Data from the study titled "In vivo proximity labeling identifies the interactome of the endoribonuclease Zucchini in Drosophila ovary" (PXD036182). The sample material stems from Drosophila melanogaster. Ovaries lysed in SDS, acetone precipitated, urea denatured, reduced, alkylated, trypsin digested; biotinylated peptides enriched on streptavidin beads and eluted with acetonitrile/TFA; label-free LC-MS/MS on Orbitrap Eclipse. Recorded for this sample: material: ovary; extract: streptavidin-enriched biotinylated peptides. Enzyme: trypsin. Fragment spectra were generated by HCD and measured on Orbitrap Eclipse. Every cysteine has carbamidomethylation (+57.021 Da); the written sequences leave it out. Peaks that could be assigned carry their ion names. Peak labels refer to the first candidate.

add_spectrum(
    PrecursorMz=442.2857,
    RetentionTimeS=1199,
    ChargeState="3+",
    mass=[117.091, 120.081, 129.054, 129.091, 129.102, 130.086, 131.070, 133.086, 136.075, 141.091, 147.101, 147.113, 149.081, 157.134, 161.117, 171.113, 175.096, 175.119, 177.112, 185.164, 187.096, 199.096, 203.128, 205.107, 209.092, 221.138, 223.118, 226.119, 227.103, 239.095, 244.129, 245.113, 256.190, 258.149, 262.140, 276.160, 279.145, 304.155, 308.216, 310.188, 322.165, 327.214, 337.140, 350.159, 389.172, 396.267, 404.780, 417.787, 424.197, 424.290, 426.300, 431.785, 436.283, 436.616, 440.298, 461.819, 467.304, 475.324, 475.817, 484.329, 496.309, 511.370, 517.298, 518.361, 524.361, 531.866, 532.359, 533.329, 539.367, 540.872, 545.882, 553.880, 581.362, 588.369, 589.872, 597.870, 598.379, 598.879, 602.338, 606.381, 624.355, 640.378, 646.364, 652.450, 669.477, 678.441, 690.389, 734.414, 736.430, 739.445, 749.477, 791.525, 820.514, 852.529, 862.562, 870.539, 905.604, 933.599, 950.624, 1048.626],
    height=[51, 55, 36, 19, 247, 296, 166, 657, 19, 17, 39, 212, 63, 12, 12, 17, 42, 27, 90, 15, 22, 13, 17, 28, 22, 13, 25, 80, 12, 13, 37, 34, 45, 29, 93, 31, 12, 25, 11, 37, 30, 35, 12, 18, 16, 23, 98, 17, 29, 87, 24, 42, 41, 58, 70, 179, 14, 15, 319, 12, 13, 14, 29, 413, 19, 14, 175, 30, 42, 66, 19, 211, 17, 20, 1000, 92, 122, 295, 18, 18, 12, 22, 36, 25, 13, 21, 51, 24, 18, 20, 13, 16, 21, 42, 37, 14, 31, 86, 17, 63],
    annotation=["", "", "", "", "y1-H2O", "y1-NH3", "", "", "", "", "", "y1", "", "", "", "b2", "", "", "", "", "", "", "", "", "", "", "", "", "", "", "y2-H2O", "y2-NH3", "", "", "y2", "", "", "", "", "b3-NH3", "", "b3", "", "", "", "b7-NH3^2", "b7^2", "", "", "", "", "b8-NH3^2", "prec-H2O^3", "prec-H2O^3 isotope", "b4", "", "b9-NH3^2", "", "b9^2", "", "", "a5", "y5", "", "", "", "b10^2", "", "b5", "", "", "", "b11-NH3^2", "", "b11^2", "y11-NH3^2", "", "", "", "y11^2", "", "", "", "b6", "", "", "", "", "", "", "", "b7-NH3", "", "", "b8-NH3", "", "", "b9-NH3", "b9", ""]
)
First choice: IGRLVLRAAIDK, probability 0.99
Theoretical neutral mass: 1323.8351 Da | Precursor mass error: +0.2 ppm | Share of listed intensity explained: 46% | Bonds covered: 10 of 11 | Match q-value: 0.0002 | Measured neutral mass: 1323.835 Da | Residues whose order the peaks leave open: none